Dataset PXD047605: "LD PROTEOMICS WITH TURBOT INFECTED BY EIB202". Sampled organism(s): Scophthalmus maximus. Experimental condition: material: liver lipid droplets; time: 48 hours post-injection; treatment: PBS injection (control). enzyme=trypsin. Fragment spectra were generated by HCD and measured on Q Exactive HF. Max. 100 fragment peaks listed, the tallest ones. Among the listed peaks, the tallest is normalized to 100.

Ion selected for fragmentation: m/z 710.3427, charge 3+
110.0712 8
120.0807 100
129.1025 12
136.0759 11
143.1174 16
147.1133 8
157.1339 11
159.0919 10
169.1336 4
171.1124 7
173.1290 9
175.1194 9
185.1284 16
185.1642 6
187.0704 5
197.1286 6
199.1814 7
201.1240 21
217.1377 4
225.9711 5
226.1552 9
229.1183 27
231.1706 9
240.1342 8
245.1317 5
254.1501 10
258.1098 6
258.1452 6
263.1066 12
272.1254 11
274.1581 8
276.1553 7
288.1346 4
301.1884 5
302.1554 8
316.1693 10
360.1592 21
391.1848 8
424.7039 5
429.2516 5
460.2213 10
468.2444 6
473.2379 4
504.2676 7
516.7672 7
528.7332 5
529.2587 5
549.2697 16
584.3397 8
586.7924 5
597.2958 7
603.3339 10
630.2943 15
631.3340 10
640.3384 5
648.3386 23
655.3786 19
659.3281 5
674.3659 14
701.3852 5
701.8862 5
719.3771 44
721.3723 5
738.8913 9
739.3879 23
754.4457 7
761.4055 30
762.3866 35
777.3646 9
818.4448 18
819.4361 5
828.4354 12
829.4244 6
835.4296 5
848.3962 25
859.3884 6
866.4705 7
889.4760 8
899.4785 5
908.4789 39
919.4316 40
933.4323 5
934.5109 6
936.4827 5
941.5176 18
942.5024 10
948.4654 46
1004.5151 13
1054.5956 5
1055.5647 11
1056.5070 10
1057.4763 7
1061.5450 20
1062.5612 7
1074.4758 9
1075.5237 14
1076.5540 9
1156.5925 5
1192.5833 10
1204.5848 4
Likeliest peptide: VGDPVEDFNTFFSAVIDEK, 99%
Mods: none | Chemical formula: C97H141N21O33 | Matched intensity: 24% | Bonds covered: 14 of 18 | Neutral mass: 2128.006 Da | Stretches of unproven order: V1-D3, P4-V5, D7-F8
Peak identities: 120.08 = imm(F); 129.10 = a(2); 147.11 = y(1); 258.15 = y(2)-H2O; 272.13 = b(3); 276.16 = y(2); 391.18 = y(3); 468.24 = b(5); 504.27 = y(4); 597.30 = b(6); 603.33 = y(5); 674.37 = y(6); 761.41 = y(7); 859.39 = b(8); 908.48 = y(8); 1074.48 = b(10); 1156.59 = y(10)